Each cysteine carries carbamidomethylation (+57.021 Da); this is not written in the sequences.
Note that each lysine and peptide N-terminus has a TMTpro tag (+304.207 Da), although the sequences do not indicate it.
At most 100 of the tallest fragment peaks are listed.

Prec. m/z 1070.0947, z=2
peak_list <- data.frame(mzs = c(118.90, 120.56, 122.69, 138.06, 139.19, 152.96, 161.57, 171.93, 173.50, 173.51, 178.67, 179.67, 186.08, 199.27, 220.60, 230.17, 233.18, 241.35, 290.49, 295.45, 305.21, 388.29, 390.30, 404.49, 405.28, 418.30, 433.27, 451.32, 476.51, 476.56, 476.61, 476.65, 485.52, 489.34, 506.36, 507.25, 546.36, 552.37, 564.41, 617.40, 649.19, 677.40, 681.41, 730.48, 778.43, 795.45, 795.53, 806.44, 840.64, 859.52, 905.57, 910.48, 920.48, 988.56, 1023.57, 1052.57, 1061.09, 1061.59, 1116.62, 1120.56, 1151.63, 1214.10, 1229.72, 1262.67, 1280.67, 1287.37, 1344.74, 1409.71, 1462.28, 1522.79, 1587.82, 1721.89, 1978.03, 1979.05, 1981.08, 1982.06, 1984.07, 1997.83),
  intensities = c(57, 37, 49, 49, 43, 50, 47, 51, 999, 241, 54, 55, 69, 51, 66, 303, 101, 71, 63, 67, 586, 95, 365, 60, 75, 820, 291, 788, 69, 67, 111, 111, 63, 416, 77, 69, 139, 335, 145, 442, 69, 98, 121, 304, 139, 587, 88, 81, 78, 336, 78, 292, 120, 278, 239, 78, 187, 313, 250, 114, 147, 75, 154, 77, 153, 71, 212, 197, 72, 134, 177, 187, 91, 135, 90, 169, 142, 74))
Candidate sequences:
#1 IAQLEEQLDNETK (confidence 99%)
Molecular formula: C80[13C]14H157N19[15N]4O32 | Calculated monoisotopic mass: 2138.1716 Da | Precursor mass error: +1.5 ppm | Intensity explained: 59% | Bonds covered: 12 of 12 | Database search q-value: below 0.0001 | Protein match: Myosin-9 (Myh9, Q8VDD5) | Protein's organism: Mus musculus | Precursor neutral mass: 2138.175 Da | Order not shown by the fragments: none
Ion assignments:
y1: 451.32
y2: 552.37
y3: 681.41
y4: 795.45
y5: 910.48
y6: 1023.57
y7: 1151.63
y8: 1280.67
y9: 1409.71
y10: 1522.79
y12: 1721.89
b1: 418.30
b2: 489.34
b3: 617.40
b4: 730.48
b5: 859.52
b6: 988.56
b7: 1116.62
b8: 1229.72
b9: 1344.74
b11: 1587.82
y4-NH3: 778.43
a1: 390.30
prec-H2O(2+): 1061.09
prec-NH3(2+): 1061.59
tag ion: 305.21
Looks chimeric with: QIMENAEINNIIK [z=2] - b2 546.36, y2 564.41, b3 677.40, b4 806.44, y5 905.57, b5 920.48, b7 1120.56

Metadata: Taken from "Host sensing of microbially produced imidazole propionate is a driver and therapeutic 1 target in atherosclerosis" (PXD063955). This sample is of Mus musculus origin. enzyme=trypsin. Fragment spectra were generated by HCD and measured on Orbitrap Fusion.